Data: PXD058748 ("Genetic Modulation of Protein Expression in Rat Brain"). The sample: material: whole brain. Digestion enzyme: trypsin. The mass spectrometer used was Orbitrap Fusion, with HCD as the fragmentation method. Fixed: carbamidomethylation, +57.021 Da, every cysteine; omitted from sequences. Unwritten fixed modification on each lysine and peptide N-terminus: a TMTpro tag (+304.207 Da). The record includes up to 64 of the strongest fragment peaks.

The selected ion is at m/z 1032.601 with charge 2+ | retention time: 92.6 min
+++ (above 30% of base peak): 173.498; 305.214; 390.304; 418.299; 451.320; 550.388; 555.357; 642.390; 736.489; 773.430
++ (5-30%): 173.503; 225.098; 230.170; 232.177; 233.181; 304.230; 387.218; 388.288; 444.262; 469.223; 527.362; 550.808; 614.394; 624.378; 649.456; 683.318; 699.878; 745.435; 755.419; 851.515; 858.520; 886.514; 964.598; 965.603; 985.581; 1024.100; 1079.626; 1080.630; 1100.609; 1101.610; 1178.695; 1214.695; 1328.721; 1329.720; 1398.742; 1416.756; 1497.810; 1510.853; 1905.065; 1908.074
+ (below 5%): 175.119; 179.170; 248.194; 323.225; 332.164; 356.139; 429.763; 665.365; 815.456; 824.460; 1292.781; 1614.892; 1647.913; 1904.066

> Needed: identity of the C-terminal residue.
K (lysine).

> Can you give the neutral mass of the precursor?
2063.187 Da, i.e. (m/z − 1.00728) × 2.

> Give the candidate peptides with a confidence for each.
LHSMIVDLDSVVK
Confidence in the match: very high
Also possible: -

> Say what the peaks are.
451.320 = y1 +K | 550.388 = y2 +V | 649.456 = y3 +V | 736.489 = y4 +S | 851.515 = y5 +D | 964.598 = y6 +L | 1079.626 = y7 +D | 1178.695 = y8 +V | 418.299 = b1 +L | 555.357 = b2 +H | 642.390 = b3 +S | 773.430 = b4 +M | 886.514 = b5 +I | 985.581 = b6 +V | 1100.609 = b7 +D | 550.808 = b7²⁺ | 1328.721 = b9 +LD | 624.378 = b3-H2O | 390.304 = a1 | 527.362 = a2 | 614.394 = a3 | 745.435 = a4 | 858.520 = a5 | 1024.100 = precursor-NH3²⁺ | 225.098 = HS internal | 332.164 = SMI internal | 356.139 = HSM internal | 469.223 = HSMI internal | 305.214 = tag ion | 1101.610 = b7+i

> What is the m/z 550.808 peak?
The peak at m/z 550.808 belongs to b7²⁺, i.e. the first 7 residues (LHSMIVD), charge 2+.

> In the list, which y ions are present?
y1, y2, y3, y4, y5, y6, y7 and y8.